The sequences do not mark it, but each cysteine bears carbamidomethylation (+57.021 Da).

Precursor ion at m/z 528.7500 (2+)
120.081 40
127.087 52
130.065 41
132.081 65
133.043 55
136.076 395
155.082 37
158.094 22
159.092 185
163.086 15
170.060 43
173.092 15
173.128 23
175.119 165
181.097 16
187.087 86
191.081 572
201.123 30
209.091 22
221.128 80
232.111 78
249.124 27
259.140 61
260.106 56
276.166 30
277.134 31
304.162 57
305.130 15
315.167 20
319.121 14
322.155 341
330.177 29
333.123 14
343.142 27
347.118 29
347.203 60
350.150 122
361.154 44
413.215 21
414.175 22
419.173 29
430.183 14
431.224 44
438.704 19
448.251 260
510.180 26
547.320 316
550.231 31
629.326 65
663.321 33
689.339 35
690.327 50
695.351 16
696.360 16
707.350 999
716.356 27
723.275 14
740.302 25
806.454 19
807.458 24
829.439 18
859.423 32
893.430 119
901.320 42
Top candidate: YWCVTATR - almost certain
Modified residues: only the fixed ones
Monoisotopic mass: 1055.4859 Da
Precursor error: -0.4 ppm
Bond coverage: 7 of 7
Precursor neutral mass: 1055.485 Da
Fragment assignments:
mz,ion
175.12,y1
276.17,y2
347.20,y3
448.25,y4
547.32,y5
707.35,y6
893.43,y7
350.15,b2
510.18,b3
158.09,y1-NH3
259.14,y2-NH3
330.18,y3-NH3
431.22,y4-NH3
689.34,y6-H2O
690.33,y6-NH3
438.70,y7-NH3^2+
322.16,a2
155.08,internal-TA-H2O
173.09,internal-TA
173.13,internal-VT-CO
201.12,internal-VT
232.11,internal-CV-CO
260.11,internal-CV
319.12,internal-WC-CO
343.14,internal-CVT-H2O
347.12,internal-WC
361.15,internal-CVT
133.04,Imm-C(cam)
136.08,Imm-Y
159.09,Imm-W

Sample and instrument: Sample details: run type: standard. Fragmentation mode: HCD. Sample: chemically synthesised peptides.